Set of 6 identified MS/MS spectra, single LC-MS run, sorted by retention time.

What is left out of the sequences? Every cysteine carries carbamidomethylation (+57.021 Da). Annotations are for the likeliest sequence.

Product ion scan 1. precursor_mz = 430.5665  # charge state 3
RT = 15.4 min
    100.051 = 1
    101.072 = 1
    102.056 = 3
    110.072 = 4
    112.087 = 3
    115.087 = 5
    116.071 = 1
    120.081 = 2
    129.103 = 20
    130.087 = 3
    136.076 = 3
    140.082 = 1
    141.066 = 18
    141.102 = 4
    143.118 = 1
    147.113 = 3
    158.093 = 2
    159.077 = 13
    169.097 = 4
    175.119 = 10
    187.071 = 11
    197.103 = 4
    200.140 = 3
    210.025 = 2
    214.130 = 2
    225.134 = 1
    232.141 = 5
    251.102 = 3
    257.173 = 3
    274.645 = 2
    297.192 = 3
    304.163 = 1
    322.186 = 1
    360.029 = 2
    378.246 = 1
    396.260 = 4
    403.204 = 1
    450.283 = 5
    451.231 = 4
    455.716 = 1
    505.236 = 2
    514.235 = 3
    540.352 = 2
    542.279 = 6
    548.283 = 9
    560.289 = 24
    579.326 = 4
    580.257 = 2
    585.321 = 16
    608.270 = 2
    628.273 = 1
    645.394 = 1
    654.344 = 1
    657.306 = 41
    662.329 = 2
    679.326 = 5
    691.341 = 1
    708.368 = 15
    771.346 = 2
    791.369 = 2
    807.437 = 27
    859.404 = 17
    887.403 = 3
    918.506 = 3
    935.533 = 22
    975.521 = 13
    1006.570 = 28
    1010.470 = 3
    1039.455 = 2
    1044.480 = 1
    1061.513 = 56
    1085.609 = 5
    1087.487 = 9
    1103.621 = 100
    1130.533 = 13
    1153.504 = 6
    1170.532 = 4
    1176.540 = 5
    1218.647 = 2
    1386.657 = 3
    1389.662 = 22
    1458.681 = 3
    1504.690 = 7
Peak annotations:
147.113 y1 +K
450.283 y3 +FR
579.326 y4 +E
708.368 y5 +E
807.437 y6 +V
935.533 y7 +K
1006.570 y8 +A
1103.621 y9 +P
1218.647 y10 +D
187.071 b2 +AD
129.103 y1-H2O
130.087 y1-NH3
691.341 y5-NH3
918.506 y7-NH3
1085.609 y9-H2O
159.077 a2
297.192 int. PAK
396.260 int. PAKV
654.344 int. PAKVEE
102.056 imm. E
112.087 imm. R-NH3
120.081 imm. F
Rank 1: ADPAKVEEFRK
Certainty: near certain
Close rivals: -
Calculated mass: 1288.6776 Da; Share of listed intensity explained: 42%; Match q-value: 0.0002; Observed mass: 1288.678 Da; Residues whose order the peaks leave open: F9-R10

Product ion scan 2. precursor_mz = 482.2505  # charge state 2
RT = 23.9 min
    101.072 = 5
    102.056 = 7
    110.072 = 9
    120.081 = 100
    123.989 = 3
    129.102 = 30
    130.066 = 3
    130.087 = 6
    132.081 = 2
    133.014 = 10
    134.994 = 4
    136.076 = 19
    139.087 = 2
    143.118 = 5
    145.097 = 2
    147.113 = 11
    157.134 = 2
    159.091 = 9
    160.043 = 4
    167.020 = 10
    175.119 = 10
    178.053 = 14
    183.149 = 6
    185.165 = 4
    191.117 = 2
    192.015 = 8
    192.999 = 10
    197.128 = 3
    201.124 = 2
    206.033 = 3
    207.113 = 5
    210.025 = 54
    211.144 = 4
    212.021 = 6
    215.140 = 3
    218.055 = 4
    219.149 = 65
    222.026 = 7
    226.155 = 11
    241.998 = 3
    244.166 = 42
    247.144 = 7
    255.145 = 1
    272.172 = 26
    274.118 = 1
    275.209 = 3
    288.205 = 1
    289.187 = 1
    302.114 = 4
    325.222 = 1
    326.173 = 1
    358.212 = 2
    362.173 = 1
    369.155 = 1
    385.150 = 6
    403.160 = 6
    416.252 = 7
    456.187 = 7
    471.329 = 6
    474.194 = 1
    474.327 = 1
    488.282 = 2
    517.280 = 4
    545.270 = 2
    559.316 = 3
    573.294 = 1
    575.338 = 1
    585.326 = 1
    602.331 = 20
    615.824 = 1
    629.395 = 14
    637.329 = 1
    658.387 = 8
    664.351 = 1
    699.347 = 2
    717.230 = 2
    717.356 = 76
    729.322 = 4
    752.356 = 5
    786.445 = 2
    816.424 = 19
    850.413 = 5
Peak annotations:
147.113 y1 +K
244.166 y2 +P
416.252 y4 +TA
602.331 y5 +W
717.356 y6 +D
816.424 y7 +V
247.144 b2 +FV
362.173 b3 +D
129.102 y1-H2O
130.087 y1-NH3
226.155 y2-H2O
699.347 y6-H2O
219.149 a2
274.118 int. DW-CO
302.114 int. DW
385.150 int. DWT-H2O
403.160 int. DWT
120.081 imm. F
159.091 imm. W
Rank 1: FVDWTAPK
Certainty: near certain
Close rivals: -
Calculated mass: 962.4862 Da; Share of listed intensity explained: 55%; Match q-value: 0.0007; Observed mass: 962.486 Da; Residues whose order the peaks leave open: T5-A6

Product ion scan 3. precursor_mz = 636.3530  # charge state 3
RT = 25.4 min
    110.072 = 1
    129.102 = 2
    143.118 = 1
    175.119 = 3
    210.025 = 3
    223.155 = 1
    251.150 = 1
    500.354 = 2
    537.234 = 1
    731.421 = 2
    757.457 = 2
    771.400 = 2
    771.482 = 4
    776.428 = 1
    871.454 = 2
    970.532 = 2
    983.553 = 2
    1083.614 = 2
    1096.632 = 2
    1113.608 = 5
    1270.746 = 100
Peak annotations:
175.119 y1 +R
731.421 y6
1113.608 y10
251.150 b2 +HL
776.428 b7-H2O
223.155 a2
110.072 imm. H
Rank 1: HLVEITTPEGVSIKPMR
Certainty: very likely
Close rivals: -
Calculated mass: 1906.0346 Da; Share of listed intensity explained: 11%; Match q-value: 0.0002; Observed mass: 1906.037 Da; Residues whose order the peaks leave open: H1-L2, V3-T7, P8-V11, S12-M16

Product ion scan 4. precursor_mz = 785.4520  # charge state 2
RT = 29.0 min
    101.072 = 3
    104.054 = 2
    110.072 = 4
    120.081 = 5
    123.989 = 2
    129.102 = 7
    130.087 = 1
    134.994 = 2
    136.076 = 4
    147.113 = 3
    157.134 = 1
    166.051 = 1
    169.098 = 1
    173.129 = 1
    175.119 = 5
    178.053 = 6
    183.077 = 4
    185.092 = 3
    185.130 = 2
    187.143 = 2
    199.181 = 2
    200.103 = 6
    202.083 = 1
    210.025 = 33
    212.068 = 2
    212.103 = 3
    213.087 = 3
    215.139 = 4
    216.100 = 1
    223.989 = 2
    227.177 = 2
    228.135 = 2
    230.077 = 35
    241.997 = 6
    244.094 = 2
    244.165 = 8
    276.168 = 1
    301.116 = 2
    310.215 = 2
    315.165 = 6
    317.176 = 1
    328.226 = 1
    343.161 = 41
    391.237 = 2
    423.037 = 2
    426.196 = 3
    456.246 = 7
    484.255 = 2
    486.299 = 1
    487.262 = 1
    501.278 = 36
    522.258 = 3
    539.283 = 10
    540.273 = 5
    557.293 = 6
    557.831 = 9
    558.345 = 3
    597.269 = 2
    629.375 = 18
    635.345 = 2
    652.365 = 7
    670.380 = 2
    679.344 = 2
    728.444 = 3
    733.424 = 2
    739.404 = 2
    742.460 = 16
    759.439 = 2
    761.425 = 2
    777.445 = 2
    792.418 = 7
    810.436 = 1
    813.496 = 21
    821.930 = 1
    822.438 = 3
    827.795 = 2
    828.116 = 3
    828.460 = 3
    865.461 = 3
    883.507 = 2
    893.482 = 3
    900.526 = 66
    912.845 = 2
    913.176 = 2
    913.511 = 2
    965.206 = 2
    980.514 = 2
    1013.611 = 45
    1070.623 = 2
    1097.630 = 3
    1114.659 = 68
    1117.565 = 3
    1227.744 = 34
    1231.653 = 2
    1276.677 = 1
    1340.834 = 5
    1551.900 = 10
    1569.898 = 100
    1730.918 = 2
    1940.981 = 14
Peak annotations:
175.119 y1 +R
276.168 y2 +T
501.278 y4 +PQ
629.375 y5 +K
742.460 y6 +L
813.496 y7 +A
900.526 y8 +S
1013.611 y9 +L
1114.659 y10 +T
557.831 y10^2
1227.744 y11 +L
1340.834 y12 +L
230.077 b2 +DN
343.161 b3 +L
456.246 b4 +L
557.293 b5 +T
670.380 b6 +L
484.255 y4-NH3
883.507 y8-NH3
1097.630 y10-NH3
212.068 b2-H2O
539.283 b5-H2O
652.365 b6-H2O
739.404 b7-H2O
810.436 b8-H2O
202.083 a2
315.165 a3
1569.898 precursor
157.134 int. AL-CO
185.130 int. AL
187.143 int. LT-CO
199.181 int. LL-CO
215.139 int. LT
227.177 int. LL
228.135 int. NL
310.215 int. LLT-H2O
328.226 int. LLT
101.072 imm. Q
Rank 1: DNLLTLSALKPQTR
Certainty: near certain
Close rivals: -
Calculated mass: 1568.8886 Da; Share of listed intensity explained: 72%; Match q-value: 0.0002; Observed mass: 1568.889 Da; Residues whose order the peaks leave open: D1-N2, P11-Q12

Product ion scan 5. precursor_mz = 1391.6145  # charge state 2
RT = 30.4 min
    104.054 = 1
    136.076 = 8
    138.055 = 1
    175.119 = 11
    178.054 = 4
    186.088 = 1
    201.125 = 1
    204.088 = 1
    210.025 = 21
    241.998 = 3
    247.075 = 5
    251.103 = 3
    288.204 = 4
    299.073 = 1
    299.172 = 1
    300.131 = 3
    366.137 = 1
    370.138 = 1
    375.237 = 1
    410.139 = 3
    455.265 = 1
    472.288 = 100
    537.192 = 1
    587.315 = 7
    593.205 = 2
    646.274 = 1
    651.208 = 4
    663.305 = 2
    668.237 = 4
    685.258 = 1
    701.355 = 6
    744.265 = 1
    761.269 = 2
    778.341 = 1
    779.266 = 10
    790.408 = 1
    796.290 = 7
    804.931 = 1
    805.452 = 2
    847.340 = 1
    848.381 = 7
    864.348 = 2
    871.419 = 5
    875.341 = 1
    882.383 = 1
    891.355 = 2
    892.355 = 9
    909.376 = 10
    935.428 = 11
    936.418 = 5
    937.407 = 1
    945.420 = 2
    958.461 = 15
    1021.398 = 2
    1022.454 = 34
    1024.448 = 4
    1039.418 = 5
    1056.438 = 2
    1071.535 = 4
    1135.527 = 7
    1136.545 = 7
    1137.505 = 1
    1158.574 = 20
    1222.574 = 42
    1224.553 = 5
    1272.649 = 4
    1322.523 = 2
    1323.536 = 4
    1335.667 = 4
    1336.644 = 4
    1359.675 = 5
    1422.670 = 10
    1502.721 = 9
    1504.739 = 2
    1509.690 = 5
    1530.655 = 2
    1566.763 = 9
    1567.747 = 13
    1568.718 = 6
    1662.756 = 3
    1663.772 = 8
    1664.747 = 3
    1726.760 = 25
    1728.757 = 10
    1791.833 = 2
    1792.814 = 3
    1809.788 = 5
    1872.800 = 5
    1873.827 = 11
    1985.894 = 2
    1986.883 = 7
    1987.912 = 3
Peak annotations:
175.119 y1 +R
288.204 y2 +L
375.237 y3 +S
472.288 y4 +P
587.315 y5 +D
701.355 y6 +N
848.381 y7 +M(+15.99)
935.428 y8 +S
1022.454 y9 +S
1135.527 y10 +L
1222.574 y11 +S
1335.667 y12 +I
1422.670 y13 +S
1566.763 y15 +GS
1726.760 y16 +C
1873.827 y17 +F
937.407 y17^2
247.075 b2 +MD
410.139 b3 +Y
668.237 b6 +SNG
796.290 b7 +Q
909.376 b8 +L
1056.438 b9 +F
455.265 y4-NH3
958.461 y9-CH4SO
1158.574 y11-CH4SO
593.205 b5-H2O
651.208 b6-NH3
779.266 b7-NH3
891.355 b8-H2O
892.355 b8-NH3
1039.418 b9-NH3
186.088 int. GQ
201.125 int. SI
251.103 int. YS
299.172 int. GQL
300.131 int. NGQ
104.054 imm. M
136.076 imm. Y
Rank 1: MDYSNGQLFCGSSISLSSM(+15.99)NDPSLR
Certainty: near certain
Close rivals: -
Calculated mass: 2781.2044 Da; Share of listed intensity explained: 68%; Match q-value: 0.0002; Observed mass: 2781.214 Da; Residues whose order the peaks leave open: M1-D2, S4-G6, G11-S12

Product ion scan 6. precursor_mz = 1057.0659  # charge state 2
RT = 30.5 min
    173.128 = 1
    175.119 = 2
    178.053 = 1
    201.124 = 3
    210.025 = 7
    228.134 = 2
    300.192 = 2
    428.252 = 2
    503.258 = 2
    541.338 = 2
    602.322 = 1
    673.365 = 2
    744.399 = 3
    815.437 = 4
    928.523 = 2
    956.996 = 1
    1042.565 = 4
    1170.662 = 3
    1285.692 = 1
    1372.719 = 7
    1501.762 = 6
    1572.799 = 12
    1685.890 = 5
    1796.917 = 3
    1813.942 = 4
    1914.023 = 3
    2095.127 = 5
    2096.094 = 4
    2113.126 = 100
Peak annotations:
175.119 y1 +R
503.258 y4 +EQA
602.322 y5 +V
673.365 y6 +A
744.399 y7 +A
815.437 y8 +A
928.523 y9 +L
1042.565 y10 +N
1170.662 y11 +K
1285.692 y12 +D
1372.719 y13 +S
1501.762 y14 +E
1572.799 y15 +A
1685.890 y16 +L
1813.942 y17 +Q
201.124 b2 +SL
300.192 b3 +V
428.252 b4 +Q
541.338 b5 +L
1796.917 y17-NH3
173.128 a2
2113.126 precursor
Rank 1: SLVQLAESDKNLAAAVEQAR
Certainty: near certain
Close rivals: -
Calculated mass: 2112.1175 Da; Share of listed intensity explained: 88%; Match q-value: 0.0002; Observed mass: 2112.117 Da; Residues whose order the peaks leave open: S1-L2, E17-A19

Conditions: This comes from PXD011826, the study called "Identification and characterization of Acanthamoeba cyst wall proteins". Source species: Acanthamoeba castellanii str. Neff. Proteomic identification of cyst wall proteins of Acanthamoeba castellanii from purified mature cyst walls. Biological replicates were digested in solution or in gel with trypsin or chymotrypsin and analysed by LC-MS/MS to identify lectin families. Protein digestion was performed with trypsin.